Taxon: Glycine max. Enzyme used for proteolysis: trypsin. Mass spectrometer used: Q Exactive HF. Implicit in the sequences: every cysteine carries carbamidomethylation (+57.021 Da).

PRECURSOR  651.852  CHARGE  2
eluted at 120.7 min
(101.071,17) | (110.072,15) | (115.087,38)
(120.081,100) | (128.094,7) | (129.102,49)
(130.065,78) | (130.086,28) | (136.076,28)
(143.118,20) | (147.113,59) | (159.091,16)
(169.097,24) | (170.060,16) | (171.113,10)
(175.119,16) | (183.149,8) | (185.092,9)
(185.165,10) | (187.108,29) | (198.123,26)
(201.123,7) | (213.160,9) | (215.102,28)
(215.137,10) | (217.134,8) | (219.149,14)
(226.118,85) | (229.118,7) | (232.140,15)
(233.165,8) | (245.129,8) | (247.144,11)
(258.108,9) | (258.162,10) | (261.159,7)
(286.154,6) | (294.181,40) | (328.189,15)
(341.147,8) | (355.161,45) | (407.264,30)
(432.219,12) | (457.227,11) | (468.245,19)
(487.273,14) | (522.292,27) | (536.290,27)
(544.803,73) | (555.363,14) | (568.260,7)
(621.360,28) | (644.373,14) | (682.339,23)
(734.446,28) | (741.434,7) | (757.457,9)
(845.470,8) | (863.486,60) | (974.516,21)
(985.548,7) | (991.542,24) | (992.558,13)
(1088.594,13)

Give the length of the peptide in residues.
11 residues long.

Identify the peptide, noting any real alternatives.
VDPQEIVDLFK
Confidence in the match: almost certain, 99%

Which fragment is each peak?
101.071 = immonium Q; 120.081 = immonium F; 129.102 = y1-H2O; 130.086 = y1-NH3; 147.113 = y1; 185.165 = internal-IV-CO; 187.108 = a2; 198.123 = internal-PQ-CO; 201.123 = internal-DL-CO; 213.160 = internal-IV; 215.102 = b2; 226.118 = internal-PQ; 229.118 = internal-DL; 233.165 = internal-LF-CO; 258.108 = internal-QE; 261.159 = internal-LF; 294.181 = y2; 328.189 = internal-IVD; 341.147 = internal-DPQ; 355.161 = internal-PQE; 407.264 = y3; 457.227 = internal-EIVD; 468.245 = internal-PQEI; 487.273 = y8-H2O++; 522.292 = y4; 536.290 = y9-NH3++; 544.803 = y9++; 621.360 = y5; 682.339 = b6; 734.446 = y6; 845.470 = y7-H2O; 863.486 = y7; 974.516 = y8-NH3; 991.542 = y8; 1088.594 = y9